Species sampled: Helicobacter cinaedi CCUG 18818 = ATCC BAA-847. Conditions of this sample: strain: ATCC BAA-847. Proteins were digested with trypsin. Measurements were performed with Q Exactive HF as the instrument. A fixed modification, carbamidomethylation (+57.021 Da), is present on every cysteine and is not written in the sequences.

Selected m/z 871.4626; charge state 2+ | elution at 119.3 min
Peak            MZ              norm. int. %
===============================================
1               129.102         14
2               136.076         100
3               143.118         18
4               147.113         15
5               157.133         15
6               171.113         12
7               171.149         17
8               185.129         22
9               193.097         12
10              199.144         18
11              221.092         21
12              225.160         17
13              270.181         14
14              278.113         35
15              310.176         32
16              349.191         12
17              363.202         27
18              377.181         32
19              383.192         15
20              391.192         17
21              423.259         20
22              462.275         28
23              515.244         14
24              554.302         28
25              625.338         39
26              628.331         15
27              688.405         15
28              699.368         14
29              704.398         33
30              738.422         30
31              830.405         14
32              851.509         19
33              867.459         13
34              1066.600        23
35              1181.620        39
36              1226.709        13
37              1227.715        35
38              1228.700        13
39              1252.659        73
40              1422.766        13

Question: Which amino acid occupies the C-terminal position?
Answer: Lysine, i.e. K.

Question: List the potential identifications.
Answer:
#1 VGYGIADSQIIAMLYK (0.99)

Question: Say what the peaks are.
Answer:
  147.113 y1
  310.176 y2
  423.259 y3
  554.302 y4
  625.338 y5
  738.422 y6
  851.509 y7
  1066.600 y9
  1181.620 y10
  1252.659 y11
  1422.766 y13
  377.181 b4
  129.102 a2
  143.118 internal-GI-CO
  157.133 internal-IA-CO
  171.113 internal-GI
  185.129 internal-IA
  193.097 internal-GY-CO
  221.092 internal-GY
  278.113 internal-GYG
  136.076 Imm-Y

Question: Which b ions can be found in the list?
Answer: b4.